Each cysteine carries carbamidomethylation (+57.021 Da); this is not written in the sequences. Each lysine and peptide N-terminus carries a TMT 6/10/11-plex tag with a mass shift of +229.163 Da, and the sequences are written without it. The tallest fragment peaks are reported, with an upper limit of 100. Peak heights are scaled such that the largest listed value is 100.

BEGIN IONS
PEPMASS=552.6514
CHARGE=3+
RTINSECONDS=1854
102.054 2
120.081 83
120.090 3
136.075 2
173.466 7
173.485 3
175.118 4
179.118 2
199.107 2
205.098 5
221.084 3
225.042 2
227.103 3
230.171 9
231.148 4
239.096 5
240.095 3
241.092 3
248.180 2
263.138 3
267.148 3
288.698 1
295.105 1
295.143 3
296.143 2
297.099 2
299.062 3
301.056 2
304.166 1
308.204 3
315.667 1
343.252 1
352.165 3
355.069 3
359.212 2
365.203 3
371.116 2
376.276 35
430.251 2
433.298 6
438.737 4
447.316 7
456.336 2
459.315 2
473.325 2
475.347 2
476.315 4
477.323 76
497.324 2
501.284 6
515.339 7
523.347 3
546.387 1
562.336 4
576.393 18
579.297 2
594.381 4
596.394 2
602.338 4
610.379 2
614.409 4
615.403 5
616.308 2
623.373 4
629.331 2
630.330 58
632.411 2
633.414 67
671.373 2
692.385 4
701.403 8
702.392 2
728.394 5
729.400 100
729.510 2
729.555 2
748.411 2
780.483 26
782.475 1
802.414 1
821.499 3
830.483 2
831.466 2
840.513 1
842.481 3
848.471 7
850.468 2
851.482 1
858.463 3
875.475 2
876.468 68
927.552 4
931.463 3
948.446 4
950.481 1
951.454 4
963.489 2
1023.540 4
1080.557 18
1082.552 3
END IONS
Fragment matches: 376.276 y1, 477.323 y2, 576.393 y3, 288.698 y3++, 633.414 y4, 780.483 y5, 927.552 y6, 359.212 b1, 430.251 b2, 501.284 b3, 630.330 b4, 729.400 b5, 876.468 b6, 1023.540 b7, 1080.557 b8, 459.315 y2-H2O, 615.403 y4-H2O, 308.204 y4-H2O++, 858.463 b6-H2O, 602.338 a4, 701.403 a5, 848.471 a6, 205.098 int(FG), 267.148 int(FF-CO), 295.143 int(FF), 304.166 int(FGV), 352.165 int(FFG), 102.054 immonium E, 120.081 immonium F, 230.171 intact tag
Peptide call: EAAEVFFGVTK - very high
Theoretical neutral mass: 1654.9336 Da
Share of listed intensity explained: 76%
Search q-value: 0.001
Species: Chlamydomonas reinhardtii
Neutral mass: 1654.932 Da
Residues the ladder does not order: none

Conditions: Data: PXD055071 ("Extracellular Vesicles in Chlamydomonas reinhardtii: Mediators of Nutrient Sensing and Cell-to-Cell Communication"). The sample material stems from Chlamydomonas reinhardtii. Conditions of this sample: material: extracellular vesicles from culture medium. Proteolysis: trypsin. Fragment spectra were generated by HCD and measured on Orbitrap Fusion.